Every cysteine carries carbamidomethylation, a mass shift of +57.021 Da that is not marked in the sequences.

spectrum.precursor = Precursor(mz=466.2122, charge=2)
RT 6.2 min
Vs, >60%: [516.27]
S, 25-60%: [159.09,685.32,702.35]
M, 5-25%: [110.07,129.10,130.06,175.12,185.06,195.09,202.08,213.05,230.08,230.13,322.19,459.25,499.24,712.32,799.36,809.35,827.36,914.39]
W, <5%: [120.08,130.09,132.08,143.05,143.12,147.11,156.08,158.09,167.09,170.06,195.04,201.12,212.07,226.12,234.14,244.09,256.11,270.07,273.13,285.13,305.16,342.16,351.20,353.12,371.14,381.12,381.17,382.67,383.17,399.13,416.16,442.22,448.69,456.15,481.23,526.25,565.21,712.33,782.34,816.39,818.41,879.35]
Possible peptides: {"DNWGHFR": 0.99}
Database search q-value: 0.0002
Fragment annotation: y1 175.12, y2 322.19, y3 459.25, y4 516.27, y5 702.35, y6 816.39, b2 230.08, b3 416.16, y1-17 158.09, y2-17 305.16, y3-17 442.22, y4-17 499.24, y5-17 685.32, y6-17 799.36, b2-18 212.07, b2-17 213.05, b3-17 399.13, b4-17 456.15, a2 202.08, internal-GH-28 167.09, internal-GH 195.09, internal-HF 285.13, internal-GHF 342.16, internal-WGH 381.17, immonium H 110.07, immonium F 120.08, immonium W 159.09

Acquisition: Protease used: trypsin. The mass spectrometer was Orbitrap Fusion Lumos.